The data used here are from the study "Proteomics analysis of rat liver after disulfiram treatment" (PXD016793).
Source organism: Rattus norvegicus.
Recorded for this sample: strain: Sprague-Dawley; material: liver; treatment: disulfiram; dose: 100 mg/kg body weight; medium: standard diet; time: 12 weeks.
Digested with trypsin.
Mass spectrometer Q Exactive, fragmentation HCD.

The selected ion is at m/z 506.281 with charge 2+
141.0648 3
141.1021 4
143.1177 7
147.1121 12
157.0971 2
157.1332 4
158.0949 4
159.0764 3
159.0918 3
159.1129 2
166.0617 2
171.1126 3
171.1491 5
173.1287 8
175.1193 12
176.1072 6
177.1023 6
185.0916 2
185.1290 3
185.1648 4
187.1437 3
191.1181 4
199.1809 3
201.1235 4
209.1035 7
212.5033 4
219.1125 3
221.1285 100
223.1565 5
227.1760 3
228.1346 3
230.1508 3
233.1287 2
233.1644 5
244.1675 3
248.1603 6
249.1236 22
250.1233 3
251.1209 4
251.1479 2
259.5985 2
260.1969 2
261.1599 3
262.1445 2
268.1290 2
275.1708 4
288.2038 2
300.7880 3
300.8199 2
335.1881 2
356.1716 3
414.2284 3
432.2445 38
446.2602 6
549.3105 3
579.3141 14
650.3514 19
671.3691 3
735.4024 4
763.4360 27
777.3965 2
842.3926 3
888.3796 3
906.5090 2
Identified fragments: y1 (147.1121) | y2 (248.1603) | y4 (432.2445) | y5 (579.3141) | y6 (650.3514) | y7 (763.4360) | b2 (249.1236) | y2-H2O (230.1508) | a2 (221.1285) | internal PS-CO (157.0971) | internal LA-CO (157.1332) | internal PS (185.0916) | internal LA (185.1290) | internal AF-CO (191.1181) | internal AF (219.1125) | internal FL-CO (233.1644) | internal FL (261.1599)
Suggested sequence: TFLAFPSTK (secure, 99%)
Modified residues: none
Bond coverage: 6 of 8
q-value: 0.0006
Residues whose order the peaks leave open: T1-F2, P6-S7